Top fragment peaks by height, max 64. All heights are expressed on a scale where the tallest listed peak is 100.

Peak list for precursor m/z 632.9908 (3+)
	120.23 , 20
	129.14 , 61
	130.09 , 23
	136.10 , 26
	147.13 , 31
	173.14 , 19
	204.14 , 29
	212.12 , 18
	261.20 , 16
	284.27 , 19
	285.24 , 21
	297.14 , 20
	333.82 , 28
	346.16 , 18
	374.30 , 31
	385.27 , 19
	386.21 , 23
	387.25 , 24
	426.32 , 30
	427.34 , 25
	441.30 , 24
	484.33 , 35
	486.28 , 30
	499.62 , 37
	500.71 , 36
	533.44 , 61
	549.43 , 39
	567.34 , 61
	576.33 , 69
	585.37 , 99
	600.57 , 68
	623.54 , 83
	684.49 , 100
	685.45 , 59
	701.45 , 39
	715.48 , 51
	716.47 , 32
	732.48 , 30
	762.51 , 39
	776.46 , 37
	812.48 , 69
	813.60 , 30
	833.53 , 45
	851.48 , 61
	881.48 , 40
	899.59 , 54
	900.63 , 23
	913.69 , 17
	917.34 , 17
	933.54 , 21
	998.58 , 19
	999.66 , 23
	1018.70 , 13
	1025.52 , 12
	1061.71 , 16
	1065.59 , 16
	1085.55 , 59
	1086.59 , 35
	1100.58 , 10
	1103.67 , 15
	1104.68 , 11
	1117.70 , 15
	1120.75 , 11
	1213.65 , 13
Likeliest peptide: RLDVTVQSFGW(+31.99)SDRAK
Chance of being right: 90%
Not ruled out: none in contention
PTMs: dioxidation on W11; Molecular formula: C82H129N25O27; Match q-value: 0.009; Order taken from the database: R1-D3, S12-D13, R14-A15
Fragment matches:
m/z 120.23: imm(F)
m/z 129.14: a1 or y1-18
m/z 147.13: y1
m/z 333.82: y8^3 or b6-18^2
m/z 374.30: y3
m/z 385.27: b3
m/z 426.32: y7^2
m/z 441.30: b8-18^2
m/z 484.33: b4
m/z 499.62: y8^2
m/z 567.34: b5-18
m/z 576.33: y5
m/z 585.37: b5
m/z 684.49: b6
m/z 685.45: b6 M+1
m/z 762.51: b13^2
m/z 812.48: b7
m/z 813.60: b7 M+1
m/z 851.48: y7
m/z 899.59: b8
m/z 900.63: b8 M+1
m/z 998.58: y8
m/z 1085.55: y9
m/z 1086.59: y9 M+1
m/z 1103.67: b10
m/z 1104.68: b10 M+1
m/z 1213.65: y10

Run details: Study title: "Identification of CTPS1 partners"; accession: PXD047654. Organism(s): Homo sapiens. The sample: strain: HEK293T; material: cells; extract: GFP-Trap immunoprecipitate, on-bead tryptic digest. The digesting enzyme was trypsin. Instrument: Orbitrap Fusion, HCD. Low-resolution MS/MS; allow 0.5 m/z on fragment masses.